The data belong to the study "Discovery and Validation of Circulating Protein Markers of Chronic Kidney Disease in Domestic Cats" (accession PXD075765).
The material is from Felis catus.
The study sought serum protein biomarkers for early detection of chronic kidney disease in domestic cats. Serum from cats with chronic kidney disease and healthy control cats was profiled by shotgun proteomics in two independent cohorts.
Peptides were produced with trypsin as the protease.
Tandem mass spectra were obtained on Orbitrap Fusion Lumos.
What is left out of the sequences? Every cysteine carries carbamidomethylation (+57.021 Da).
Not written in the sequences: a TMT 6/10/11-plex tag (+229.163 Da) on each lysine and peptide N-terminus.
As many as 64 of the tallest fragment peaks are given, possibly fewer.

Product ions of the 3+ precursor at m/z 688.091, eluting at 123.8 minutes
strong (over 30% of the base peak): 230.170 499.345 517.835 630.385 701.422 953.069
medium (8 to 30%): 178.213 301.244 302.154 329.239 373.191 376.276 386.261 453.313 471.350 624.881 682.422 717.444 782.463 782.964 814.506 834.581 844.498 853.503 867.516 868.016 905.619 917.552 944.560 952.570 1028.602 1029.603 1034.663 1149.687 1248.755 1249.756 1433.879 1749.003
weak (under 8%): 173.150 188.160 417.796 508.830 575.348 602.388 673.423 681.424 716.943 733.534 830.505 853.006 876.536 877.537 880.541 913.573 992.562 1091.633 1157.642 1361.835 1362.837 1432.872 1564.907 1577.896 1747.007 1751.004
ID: VGLMAIVDEATKK 0.99
PTMs: only the fixed ones
Elemental formula: C84[13C]12H167N18[15N]3O25S
Monoisotopic mass: 2061.2476 Da
Matched intensity: 72%
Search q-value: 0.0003
Species: Felis catus
Observed mass: 2061.251 Da
Order not fixed by the main ion series: none
Peak annotations: 376.276: y1 +K | 733.534: y2 +K | 834.581: y3 +T | 417.796: y3(2+) | 905.619: y4 +A | 453.313: y4(2+) | 1034.663: y5 +E | 517.835: y5(2+) | 1149.687: y6 +D | 575.348: y6(2+) | 1248.755: y7 +V | 624.881: y7(2+) | 1361.835: y8 +I | 681.424: y8(2+) | 1432.872: y9 +A | 716.943: y9(2+) | 782.463: y10(2+) +M | 867.516: y12(2+) +GL | 329.239: b1 +V | 386.261: b2 +G | 499.345: b3 +L | 630.385: b4 +M | 701.422: b5 +A | 814.506: b6 +I | 913.573: b7 +V | 1028.602: b8 +D | 1157.642: b9 +E | 508.830: y5-H2O(2+) | 301.244: a1 | 471.350: a3 | 602.388: a4 | 673.423: a5 | 302.154: internal GLM | 373.191: internal GLMA | 230.170: whole tag | 717.444: y9(2+) iso1 | 782.964: y10(2+) iso1 | 1029.603: b8 iso1 | 1249.756: y7 iso1 | 1362.837: y8 iso1 | 1433.879: y9 iso1